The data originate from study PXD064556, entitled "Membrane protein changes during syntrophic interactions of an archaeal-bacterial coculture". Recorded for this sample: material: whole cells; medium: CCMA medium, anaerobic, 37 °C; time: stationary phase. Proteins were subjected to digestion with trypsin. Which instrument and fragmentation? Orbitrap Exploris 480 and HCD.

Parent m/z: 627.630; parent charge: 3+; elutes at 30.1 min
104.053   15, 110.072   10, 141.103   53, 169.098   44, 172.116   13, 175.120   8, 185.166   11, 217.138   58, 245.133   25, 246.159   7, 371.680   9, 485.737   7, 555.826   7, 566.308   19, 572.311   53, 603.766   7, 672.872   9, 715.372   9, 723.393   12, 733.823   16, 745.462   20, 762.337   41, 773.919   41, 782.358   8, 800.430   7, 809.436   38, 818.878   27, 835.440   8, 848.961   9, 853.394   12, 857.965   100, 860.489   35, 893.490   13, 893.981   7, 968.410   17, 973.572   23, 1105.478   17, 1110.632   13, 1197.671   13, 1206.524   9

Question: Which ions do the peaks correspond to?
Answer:
a2 217.14
y13²⁺ 762.34
y14²⁺ 818.88
b2 245.13
y8 968.41
y9 1105.48
y12²⁺ 733.82
Imm-M 104.05
y7 853.39
Imm-H 110.07
y10 1206.52
y1 175.12
y6 782.36
y2 246.16
y10²⁺ 603.77

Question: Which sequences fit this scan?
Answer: MLIGPYTHDAFMEEAR
Estimated probability: 99%

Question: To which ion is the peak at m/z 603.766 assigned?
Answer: At m/z 603.766 the ion is y10²⁺, which denotes the last 10 residues (THDAFMEEAR), charge 2+.